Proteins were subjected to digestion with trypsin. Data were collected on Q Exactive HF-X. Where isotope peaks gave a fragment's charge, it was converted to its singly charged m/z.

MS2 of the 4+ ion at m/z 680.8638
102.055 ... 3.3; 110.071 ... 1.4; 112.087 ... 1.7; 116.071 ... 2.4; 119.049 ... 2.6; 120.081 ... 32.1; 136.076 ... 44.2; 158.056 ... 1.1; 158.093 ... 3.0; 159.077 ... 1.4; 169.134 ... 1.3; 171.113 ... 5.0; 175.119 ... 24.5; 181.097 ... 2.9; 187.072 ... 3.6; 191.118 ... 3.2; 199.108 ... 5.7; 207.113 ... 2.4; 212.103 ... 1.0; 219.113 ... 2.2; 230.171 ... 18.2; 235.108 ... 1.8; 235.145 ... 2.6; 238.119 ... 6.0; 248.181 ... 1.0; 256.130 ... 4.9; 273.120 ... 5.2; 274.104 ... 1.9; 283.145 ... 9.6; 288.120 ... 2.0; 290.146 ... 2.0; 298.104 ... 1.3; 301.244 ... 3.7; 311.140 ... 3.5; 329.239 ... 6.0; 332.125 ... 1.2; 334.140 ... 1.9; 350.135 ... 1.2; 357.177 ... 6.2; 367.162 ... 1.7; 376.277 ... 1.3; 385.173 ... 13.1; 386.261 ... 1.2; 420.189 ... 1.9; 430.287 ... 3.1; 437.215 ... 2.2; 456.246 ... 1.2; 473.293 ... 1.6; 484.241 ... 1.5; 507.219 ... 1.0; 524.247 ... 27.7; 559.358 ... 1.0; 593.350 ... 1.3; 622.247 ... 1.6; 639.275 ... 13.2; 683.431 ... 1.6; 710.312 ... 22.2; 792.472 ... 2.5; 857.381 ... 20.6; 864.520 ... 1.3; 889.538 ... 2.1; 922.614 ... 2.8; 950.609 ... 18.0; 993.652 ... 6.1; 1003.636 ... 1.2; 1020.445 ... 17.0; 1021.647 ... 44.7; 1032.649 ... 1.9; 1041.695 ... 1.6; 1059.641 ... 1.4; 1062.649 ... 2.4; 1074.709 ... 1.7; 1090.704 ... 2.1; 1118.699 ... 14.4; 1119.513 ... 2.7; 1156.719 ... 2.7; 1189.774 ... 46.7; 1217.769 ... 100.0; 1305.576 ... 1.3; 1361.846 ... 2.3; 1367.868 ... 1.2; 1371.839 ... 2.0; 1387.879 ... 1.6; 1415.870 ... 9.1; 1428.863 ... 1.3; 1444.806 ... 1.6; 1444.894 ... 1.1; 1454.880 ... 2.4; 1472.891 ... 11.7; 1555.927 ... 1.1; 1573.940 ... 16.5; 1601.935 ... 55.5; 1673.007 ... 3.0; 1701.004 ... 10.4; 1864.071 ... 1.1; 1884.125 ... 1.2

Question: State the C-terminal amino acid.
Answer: R, that is, arginine.

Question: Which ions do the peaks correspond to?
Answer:
102.06 immonium E
112.09 immonium R-NH3
120.08 immonium F
136.08 immonium Y
158.09 y1-NH3
159.08 int TG
171.11 int PT-CO
175.12 y1
181.10 int PT-H2O
187.07 int GE
199.11 int PT
207.11 int SF-CO
219.11 y3++
230.17 whole tag
235.11 int SF
238.12 int PTG-H2O
256.13 int PTG
273.12 y2-NH3
274.10 int ADS
288.12 int TGE
290.15 y2
301.24 a1
311.14 y5-H2O++
329.24 b1
332.13 int DSF-H2O
334.14 int FAD
350.14 int DSF
385.17 int PTGE
420.19 y3-NH3
430.29 b2
437.22 y3
484.24 int PTGEV
507.22 y4-NH3
524.25 y4
593.35 b3
622.25 y5-NH3
639.28 y5
710.31 y6
792.47 b11-H2O++
857.38 y7
922.61 a4
950.61 b4
993.65 a5
1003.64 b5-H2O
1020.45 y8
1021.65 b5
1090.70 a6
1118.70 b6
1119.51 y9
1189.77 a7
1217.77 b7
1305.58 y11
1387.88 a9
1415.87 b9
1444.89 a10
1454.88 b10-H2O
1472.89 b10
1573.94 a11
1601.94 b11
1673.01 a12
1701.00 b12
1864.07 b13

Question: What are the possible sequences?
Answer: [TMT6plex]-VTYK[TMT6plex]APVPTGEVYFADSFDR (almost certain, 99%)

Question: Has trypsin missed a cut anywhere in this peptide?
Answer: It contains 1, located after K4.

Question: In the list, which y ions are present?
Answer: y1, y2, y3, y4, y5, y6, y7, y8, y9 and y11.

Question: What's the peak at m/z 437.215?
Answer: The ion y3 gives the peak at m/z 437.215; it corresponds to the last 3 residues (FDR), charge 1+.

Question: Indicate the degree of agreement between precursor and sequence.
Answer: Computed m/z 680.8639, giving -0.1 ppm error.